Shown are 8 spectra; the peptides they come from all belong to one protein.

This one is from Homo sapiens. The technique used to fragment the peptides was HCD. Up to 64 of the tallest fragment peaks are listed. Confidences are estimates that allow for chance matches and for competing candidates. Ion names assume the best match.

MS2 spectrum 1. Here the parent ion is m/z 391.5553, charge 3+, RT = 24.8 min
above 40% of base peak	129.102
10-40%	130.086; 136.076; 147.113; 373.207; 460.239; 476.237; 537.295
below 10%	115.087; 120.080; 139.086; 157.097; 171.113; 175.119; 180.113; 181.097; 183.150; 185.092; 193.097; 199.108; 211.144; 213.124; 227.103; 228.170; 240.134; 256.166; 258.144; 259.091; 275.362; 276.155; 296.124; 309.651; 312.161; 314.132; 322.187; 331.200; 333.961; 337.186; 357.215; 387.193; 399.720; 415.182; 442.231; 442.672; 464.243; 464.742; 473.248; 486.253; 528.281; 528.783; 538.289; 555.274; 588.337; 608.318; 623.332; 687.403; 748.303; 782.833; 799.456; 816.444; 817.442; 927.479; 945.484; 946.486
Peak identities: {"y1": 147.113, "y2": 276.155, "y3": 373.207, "y4": 460.239, "y5": 588.337, "y6": 687.403, "y7": 816.444, "y8": 945.484, "y8++": 473.248, "y9++": 537.295, "b2": 228.170, "b3": 357.215, "b4": 486.253, "y1-H2O": 129.102, "y1-NH3": 130.086, "y2-H2O": 258.144, "y4-H2O": 442.231, "y7-H2O++": 399.720, "y8-H2O": 927.479, "y8-H2O++": 464.243, "y9-NH3++": 528.783, "b2-NH3": 211.144, "internal-SP-CO": 157.097, "internal-SP": 185.092, "internal-PE-CO": 199.108, "internal-PE": 227.103, "internal-EE": 259.091, "internal-SPE-H2O": 296.124, "internal-SPE": 314.132, "y8-H2O++ M+1": 464.742, "y8 M+1": 946.486}
Proposed sequence: VKEEVKSPEK - 99%

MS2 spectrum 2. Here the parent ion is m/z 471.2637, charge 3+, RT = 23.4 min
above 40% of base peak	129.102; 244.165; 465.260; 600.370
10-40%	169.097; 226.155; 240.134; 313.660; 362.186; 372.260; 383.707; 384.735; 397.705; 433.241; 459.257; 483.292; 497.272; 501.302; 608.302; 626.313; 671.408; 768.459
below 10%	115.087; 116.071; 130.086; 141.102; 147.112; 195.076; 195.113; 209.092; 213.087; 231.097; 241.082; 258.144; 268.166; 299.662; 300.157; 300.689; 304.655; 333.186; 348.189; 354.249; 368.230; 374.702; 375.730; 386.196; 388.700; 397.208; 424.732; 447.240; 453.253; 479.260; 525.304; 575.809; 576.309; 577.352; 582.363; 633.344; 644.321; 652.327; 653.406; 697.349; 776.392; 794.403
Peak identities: {"y1": 147.112, "y2": 244.165, "y3": 372.260, "y4": 501.302, "y5": 600.370, "y5++": 300.689, "y6": 671.408, "y7": 768.459, "y7++": 384.735, "y10++": 577.352, "b4++": 258.144, "b5": 644.321, "b11++": 633.344, "y1-H2O": 129.102, "y1-NH3": 130.086, "y2-H2O": 226.155, "y3-H2O": 354.249, "y4-H2O": 483.292, "y5-H2O": 582.363, "y7-H2O++": 375.730, "b2-H2O": 241.082, "b4-H2O": 497.272, "b5-H2O": 626.313, "b5-H2O++": 313.660, "b6-H2O++": 362.186, "b7-H2O": 794.403, "b7-H2O++": 397.705, "b8-H2O++": 447.240, "b10-H2O++": 575.809, "a2": 231.097, "precursor-H2O+++": 465.260, "internal-PA-CO": 141.102, "internal-PA": 169.097, "internal-PAV": 268.166, "internal-AVE": 300.157, "internal-EPAV": 397.208, "internal-PAVEK": 525.304, "b10-H2O++ M+1": 576.309}
Proposed sequence: EEKKEPAVEKPK - 99%

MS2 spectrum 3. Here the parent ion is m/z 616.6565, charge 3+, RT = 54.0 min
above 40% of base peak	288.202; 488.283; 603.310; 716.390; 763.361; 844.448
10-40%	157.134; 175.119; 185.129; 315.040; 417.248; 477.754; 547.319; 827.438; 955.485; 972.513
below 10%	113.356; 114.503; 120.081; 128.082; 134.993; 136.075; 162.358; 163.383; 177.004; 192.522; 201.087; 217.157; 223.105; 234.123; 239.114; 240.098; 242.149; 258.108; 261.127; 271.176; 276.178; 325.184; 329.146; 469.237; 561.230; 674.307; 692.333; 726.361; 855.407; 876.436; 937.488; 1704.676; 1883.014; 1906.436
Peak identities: {"y1": 175.119, "y2": 288.202, "y3": 417.248, "y4": 488.283, "y5": 603.310, "y6": 716.390, "y7": 844.448, "y8": 972.513, "b2": 185.129, "b6": 692.333, "b7": 763.361, "b8": 876.436, "y2-NH3": 271.176, "y7-NH3": 827.438, "y8-NH3": 955.485, "y8-H2O++": 477.754, "b6-H2O": 674.307, "a2": 157.134, "internal-EA": 201.087, "internal-QE-H2O": 240.098, "internal-IQ": 242.149, "internal-QE": 258.108, "internal-QEA": 329.146, "Y immonium": 136.075}
Proposed sequence: IASYQEAIQQLDAELR - 99%

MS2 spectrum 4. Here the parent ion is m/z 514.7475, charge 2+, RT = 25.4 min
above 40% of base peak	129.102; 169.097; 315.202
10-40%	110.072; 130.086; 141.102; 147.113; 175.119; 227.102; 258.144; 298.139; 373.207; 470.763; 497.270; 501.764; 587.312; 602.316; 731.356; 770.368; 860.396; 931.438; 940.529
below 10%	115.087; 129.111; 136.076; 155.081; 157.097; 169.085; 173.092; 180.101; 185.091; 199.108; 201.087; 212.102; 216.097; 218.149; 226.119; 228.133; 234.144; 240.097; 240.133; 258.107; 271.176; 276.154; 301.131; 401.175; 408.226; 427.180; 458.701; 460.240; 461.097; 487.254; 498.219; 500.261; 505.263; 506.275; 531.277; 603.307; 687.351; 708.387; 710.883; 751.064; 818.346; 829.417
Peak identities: {"y1": 147.113, "y2": 276.154, "y3": 373.207, "y4": 460.240, "y5": 531.277, "y6": 602.316, "y7": 731.356, "y8": 860.396, "y9": 931.438, "b2": 169.097, "b3": 298.139, "b4": 427.180, "b5": 498.219, "y1-H2O": 129.102, "y1-NH3": 130.086, "y2-H2O": 258.144, "a2": 141.102}
Proposed sequence: PAEEAASPEK - 99%

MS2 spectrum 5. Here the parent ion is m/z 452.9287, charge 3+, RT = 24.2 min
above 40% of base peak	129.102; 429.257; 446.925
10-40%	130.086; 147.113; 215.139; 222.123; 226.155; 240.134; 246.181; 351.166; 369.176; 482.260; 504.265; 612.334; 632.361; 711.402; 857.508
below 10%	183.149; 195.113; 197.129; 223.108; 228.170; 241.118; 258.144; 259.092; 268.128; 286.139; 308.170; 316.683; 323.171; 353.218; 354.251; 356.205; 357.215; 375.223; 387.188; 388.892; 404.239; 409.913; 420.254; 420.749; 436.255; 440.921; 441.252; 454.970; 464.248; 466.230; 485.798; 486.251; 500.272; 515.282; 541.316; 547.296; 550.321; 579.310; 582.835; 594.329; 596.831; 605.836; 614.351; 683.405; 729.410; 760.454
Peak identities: {"y1": 147.113, "y2": 246.181, "y3": 375.223, "y4": 504.265, "y5": 632.361, "y5++": 316.683, "y6": 760.454, "y7": 857.508, "y7++": 429.257, "y8++": 485.798, "y9++": 550.321, "y10+++": 409.913, "b2": 258.144, "b3": 387.188, "b4": 500.272, "b10++": 605.836, "y1-H2O": 129.102, "y1-NH3": 130.086, "y2-H2O": 228.170, "y3-H2O": 357.215, "y4-H2O": 486.251, "y5-H2O": 614.351, "y5-NH3++": 308.170, "y7-H2O++": 420.254, "y7-NH3++": 420.749, "y9-H2O++": 541.316, "b2-H2O": 240.134, "b2-NH3": 241.118, "b3-H2O": 369.176, "b4-H2O": 482.260, "b5-H2O": 579.310, "b9-H2O++": 547.296, "b10-H2O++": 596.831, "precursor-H2O+++": 446.925, "internal-PK": 226.155, "internal-EE": 259.092, "internal-PKK": 354.251, "internal-KKEE": 515.282, "internal-PKKEE": 612.334, "internal-PKKEEV": 711.402}
Proposed sequence: EKEIPKKEEVK - 99%

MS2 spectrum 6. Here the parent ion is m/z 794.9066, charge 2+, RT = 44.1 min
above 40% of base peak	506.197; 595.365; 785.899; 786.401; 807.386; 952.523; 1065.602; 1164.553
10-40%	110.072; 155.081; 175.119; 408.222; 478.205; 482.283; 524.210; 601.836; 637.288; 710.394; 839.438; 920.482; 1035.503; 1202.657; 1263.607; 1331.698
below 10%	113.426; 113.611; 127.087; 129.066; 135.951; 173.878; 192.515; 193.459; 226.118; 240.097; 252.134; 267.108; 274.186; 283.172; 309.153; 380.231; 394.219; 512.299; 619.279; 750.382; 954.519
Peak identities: {"y1": 175.119, "y2": 274.186, "y4": 482.283, "y5": 595.365, "y6": 710.394, "y7": 839.438, "y8": 952.523, "y9": 1065.602, "y10": 1202.657, "y10++": 601.836, "y11": 1331.698, "b4": 524.210, "b5": 637.288, "b6": 750.382, "y3-NH3": 394.219, "b2-H2O": 240.097, "b4-H2O": 506.197, "b5-H2O": 619.279, "precursor-H2O++": 785.899, "precursor-NH3++": 786.401, "internal-EH": 267.108, "H immonium": 110.072}
Proposed sequence: EQEHLLEDIAHVR - 99%

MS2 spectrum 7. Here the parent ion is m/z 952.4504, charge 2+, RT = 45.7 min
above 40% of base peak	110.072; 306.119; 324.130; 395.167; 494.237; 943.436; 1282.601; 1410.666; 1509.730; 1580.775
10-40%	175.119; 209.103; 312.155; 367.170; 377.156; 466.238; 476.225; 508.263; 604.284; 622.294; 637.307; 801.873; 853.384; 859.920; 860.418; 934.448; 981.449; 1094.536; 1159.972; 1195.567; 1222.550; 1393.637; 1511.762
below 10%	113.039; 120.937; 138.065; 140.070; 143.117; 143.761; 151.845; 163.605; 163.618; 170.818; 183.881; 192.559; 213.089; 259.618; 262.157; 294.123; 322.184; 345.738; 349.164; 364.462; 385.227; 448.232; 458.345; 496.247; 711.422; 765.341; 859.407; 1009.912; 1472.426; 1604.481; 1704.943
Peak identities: {"y1": 175.119, "y2": 322.184, "y3": 508.263, "y4": 637.307, "y6": 853.384, "y7": 981.449, "y8": 1094.536, "y9": 1195.567, "y10": 1282.601, "y11": 1410.666, "y12": 1509.730, "y13": 1580.775, "y14++": 859.407, "b3": 324.130, "b4": 395.167, "b5": 494.237, "b6": 622.294, "y11-NH3": 1393.637, "b3-H2O": 306.119, "b4-H2O": 377.156, "b5-H2O": 476.225, "b6-H2O": 604.284, "a4": 367.170, "a5": 466.238, "precursor-H2O++": 943.436, "internal-HA": 209.103, "H immonium": 110.072}
Proposed sequence: EGHAVQSTLQSEEWFR - 99%

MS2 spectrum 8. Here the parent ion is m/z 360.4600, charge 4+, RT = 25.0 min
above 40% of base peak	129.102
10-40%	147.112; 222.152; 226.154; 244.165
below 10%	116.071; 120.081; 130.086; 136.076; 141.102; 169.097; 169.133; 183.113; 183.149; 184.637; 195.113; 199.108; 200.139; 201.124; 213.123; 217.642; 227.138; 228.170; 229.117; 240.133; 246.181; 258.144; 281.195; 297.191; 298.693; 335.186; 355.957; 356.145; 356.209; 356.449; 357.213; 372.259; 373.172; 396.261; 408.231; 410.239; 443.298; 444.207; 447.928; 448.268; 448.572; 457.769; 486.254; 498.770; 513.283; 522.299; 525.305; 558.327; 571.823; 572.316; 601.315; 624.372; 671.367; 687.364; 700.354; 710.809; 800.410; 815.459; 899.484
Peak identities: {"y1": 147.112, "y2": 244.165, "y3": 372.259, "y4": 443.298, "y4++": 222.152, "y5": 558.327, "y6": 687.364, "y7": 815.459, "y7++": 408.231, "y8++": 457.769, "y10++": 571.823, "y12+++": 447.928, "b2": 169.097, "b3": 297.191, "b4": 396.261, "b5": 525.305, "b6": 624.372, "b9++": 498.770, "y1-H2O": 129.102, "y1-NH3": 130.086, "y2-H2O": 226.154, "y2-NH3": 227.138, "y6-H2O++": 335.186, "y9-H2O++": 513.283, "a2": 141.102, "precursor-H2O++++": 355.957, "precursor-NH3++++": 356.209, "internal-KVE": 357.213, "internal-KED": 373.172, "internal-KEDA": 444.207, "internal-EVKE": 486.254}
Proposed sequence: PAKVEVKEDAKPK - 90%

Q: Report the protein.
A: Neurofilament heavy polypeptide (NEFH, P12036).

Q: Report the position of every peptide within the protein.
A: EQEHLLEDIAHVR (170-182), EGHAVQSTLQSEEWFR (279-294), IASYQEAIQQLDAELR (357-372), PAEEAASPEK (505-514), VKEEVKSPEK (789-798), EKEIPKKEEVK (811-821), EEKKEPAVEKPK (875-886), PAKVEVKEDAKPK (911-923).

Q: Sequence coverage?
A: 101/1020 residues (10%).